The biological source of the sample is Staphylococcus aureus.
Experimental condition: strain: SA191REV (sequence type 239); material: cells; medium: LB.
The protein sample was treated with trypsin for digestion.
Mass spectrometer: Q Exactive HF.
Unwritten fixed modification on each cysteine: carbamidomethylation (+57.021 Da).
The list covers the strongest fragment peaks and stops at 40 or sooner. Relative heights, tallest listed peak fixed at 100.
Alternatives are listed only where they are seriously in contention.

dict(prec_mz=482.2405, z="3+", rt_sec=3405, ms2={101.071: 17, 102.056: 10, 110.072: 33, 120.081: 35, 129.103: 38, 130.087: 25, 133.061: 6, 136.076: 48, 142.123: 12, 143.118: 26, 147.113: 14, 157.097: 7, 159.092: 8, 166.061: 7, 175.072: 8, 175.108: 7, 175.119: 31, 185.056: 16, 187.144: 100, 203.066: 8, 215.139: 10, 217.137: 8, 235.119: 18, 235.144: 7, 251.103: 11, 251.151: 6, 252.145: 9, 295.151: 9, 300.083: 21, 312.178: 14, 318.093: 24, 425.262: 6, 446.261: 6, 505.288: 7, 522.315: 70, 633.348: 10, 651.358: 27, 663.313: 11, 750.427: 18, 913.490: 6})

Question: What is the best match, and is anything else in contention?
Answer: TIDSDYVEPIHR, probability 0.99

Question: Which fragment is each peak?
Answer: 102.056 Imm-E, 110.072 Imm-H, 136.076 Imm-Y, 175.072 internal DS-CO, 175.119 y1, 185.056 internal DS-H2O, 187.144 a2, 203.066 internal DS, 215.139 b2, 251.151 internal IH, 295.151 y2-NH3, 300.083 internal DSD-H2O, 312.178 y2, 318.093 internal DSD, 425.262 y3, 505.288 y4-NH3, 522.315 y4, 633.348 y5-H2O, 651.358 y5, 750.427 y6, 913.490 y7

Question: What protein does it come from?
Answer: RNA pseudouridylate synthase (G0X96_09475, A0A6G4J332), residues 112 to 123 (shared; other genes: 4).

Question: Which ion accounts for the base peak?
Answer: Ion a2 is the peak at m/z 187.144: the first 2 residues (TI), charge 1+, minus CO.

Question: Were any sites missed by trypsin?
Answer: No site was missed.